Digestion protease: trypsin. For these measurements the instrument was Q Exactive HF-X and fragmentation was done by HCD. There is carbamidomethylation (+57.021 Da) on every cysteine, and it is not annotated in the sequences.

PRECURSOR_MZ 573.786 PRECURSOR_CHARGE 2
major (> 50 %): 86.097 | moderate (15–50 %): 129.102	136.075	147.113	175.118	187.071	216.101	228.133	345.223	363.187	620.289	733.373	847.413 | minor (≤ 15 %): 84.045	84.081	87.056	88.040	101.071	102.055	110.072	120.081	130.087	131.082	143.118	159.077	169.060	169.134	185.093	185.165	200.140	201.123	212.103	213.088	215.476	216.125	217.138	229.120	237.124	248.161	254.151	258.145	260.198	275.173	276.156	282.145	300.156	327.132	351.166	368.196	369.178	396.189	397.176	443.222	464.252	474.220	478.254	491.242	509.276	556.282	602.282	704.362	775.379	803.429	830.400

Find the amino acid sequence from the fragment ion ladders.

With a charge of 2+, the precursor at m/z 573.786 amounts to 1145.557 Da as a neutral molecule.

Beginning at water plus a proton (19.018), read the y ions from the C-terminus:
y1 147.113: +128.095 = K
y2 276.156: +129.043 = E
y3 363.187: +87.031 = S
y4 491.242: +128.055 = Q
y5 620.289: +129.047 = E
y6 733.373: +113.084 = L/I
y7 847.413: +114.040 = N
MH+ - last y ion: 299.15 = perhaps L/I + W (order unknown)

The b ladder begins at 1.007 (a proton) and is read from the N-terminus:
b 187.071: +186.064 = perhaps W, or A + D, or E + G (order unknown)
b 300.156: +113.085 = L/I

The steps fix [gap 186.064]LNLEQSEK, where a mass stands for residues that they leave open. L stands for leucine or isoleucine, which have the same mass.

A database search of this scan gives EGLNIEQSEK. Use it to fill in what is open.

186.064 = EG (calculated 186.064)
Peptide mass: 1145.556 Da (calculated).

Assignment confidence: 99%
Fragment ions: [(84.045, "imm. E-H2O"), (84.081, "imm. K-NH3"), (86.097, "imm. L/I"), (87.056, "imm. N"), (101.071, "imm. Q"), (102.055, "a1"), (129.102, "y1-H2O"), (130.087, "y1-NH3"), (147.113, "y1"), (159.077, "a2"), (169.060, "b2-H2O"), (187.071, "b2"), (200.140, "internal LN-CO"), (228.133, "internal LN"), (258.145, "y2-H2O"), (276.156, "y2"), (282.145, "b3-H2O"), (300.156, "b3"), (363.187, "y3"), (396.189, "b4-H2O"), (397.176, "b4-NH3"), (474.220, "y4-NH3"), (491.242, "y4"), (509.276, "b5-H2O"), (602.282, "y5-H2O"), (620.289, "y5"), (733.373, "y6"), (830.400, "y7-NH3"), (847.413, "y7")]